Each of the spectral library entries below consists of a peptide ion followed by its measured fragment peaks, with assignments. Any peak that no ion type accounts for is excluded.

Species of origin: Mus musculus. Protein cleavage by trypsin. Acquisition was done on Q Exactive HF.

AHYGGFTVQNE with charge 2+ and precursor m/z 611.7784
101.071 33 Imm-Q
102.055 27 Imm-E
110.072 76 Imm-H
120.081 80 Imm-F
130.050 27 y1-H2O
136.076 40 Imm-Y
148.061 50 y1
209.104 94 b2
244.093 17 y2-H2O
245.077 50 y2-NH3
262.103 28 y2
278.114 12 int. YGG
354.154 12 b3-H2O
372.160 54 b3
486.212 15 b5
605.288 24 a6
633.276 37 b6
716.316 100 b7-H2O
734.328 38 b7
815.390 19 b8-H2O
Confidence: 99%

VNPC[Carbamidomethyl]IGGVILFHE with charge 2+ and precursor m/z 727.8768
110.072 61 Imm-H
120.081 100 Imm-F
133.043 11 Imm-C(cam)
148.061 12 y1
197.092 13 b2-NH3
214.119 28 b2
267.109 12 y2-H2O
285.117 77 y2
327.204 19 int. IGGV
371.175 14 int. PC[Carbamidomethyl]I
432.189 28 y3
545.271 19 y4
556.292 14 a5
584.285 18 b5
658.356 22 y5
871.467 36 y8
984.545 21 y9
Confidence: 99%